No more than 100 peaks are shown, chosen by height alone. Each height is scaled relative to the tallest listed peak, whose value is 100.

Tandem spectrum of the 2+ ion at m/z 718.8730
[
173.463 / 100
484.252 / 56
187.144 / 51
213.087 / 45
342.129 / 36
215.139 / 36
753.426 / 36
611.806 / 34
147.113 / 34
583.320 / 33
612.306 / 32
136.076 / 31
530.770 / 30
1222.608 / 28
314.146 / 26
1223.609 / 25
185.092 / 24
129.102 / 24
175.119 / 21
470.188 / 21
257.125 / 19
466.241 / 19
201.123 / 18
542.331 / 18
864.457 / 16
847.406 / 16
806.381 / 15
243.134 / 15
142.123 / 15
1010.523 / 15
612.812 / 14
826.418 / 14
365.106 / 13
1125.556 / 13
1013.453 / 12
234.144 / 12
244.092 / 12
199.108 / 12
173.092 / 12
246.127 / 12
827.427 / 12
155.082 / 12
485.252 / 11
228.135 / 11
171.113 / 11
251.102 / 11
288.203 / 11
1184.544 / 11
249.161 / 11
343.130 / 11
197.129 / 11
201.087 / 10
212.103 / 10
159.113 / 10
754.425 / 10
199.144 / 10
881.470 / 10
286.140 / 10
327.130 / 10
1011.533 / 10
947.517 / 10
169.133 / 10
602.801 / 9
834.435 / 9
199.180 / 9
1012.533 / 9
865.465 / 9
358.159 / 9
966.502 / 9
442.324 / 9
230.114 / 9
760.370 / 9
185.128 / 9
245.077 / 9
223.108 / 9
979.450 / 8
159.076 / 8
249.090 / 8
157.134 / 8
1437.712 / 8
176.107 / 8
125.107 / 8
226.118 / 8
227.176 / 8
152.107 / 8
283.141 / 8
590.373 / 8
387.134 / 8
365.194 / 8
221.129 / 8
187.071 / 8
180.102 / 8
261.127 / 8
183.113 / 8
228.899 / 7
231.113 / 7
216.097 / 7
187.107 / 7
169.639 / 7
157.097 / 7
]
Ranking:
1) LTPDEQGLVGIGHT [0.99]
Modifications: none
Formula: C62H101N17O22
Calculated monoisotopic mass: 1435.7307 Da
Intensity explained: 39%
Cleavages seen: 8 of 13
Termini: one end was not made by the enzyme
Stretches of unproven order: L1-T2, D4-Q6, G7-L8, H13-T14
Explained peaks: 484.252 (y(5)); 187.144 (a(2)); 342.129 (internal PDE); 215.139 (b(2)); 753.426 (y(8)); 611.806 (y(12) 2+); 583.320 (y(6)); 612.306 (y(12) 2+ 13C); 1222.608 (y(12)); 314.146 (y(3)); 1223.609 (y(12) 13C); 470.188 (internal PDEQ); 257.125 (y(2)); 466.241 (y(5)-H2O); 864.457 (y(9)-NH3); 1010.523 (b(10)); 612.812 (y(12) 2+ 13C2); 1125.556 (y(11)); 485.252 (y(5) 13C); 228.135 (internal GIG); 343.130 (internal PDE 13C); 197.129 (b(2)-H2O); 754.425 (y(8) 13C); 1011.533 (b(10) 13C); 602.801 (y(12)-H2O 2+); 1012.533 (b(10) 13C2); 865.465 (y(9)-NH3 13C); 365.194 (internal GIGH)

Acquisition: Cecal microbial cells incubated anaerobically at 37 °C in 10-fold diluted Gifu medium with 4 g/l inulin or U-13C-inulin; proteins trypsin-digested; label-free DDA LC-MS/MS on Orbitrap Fusion. enzyme=trypsin. Tandem mass spectra were obtained on Orbitrap Fusion by means of HCD fragmentation.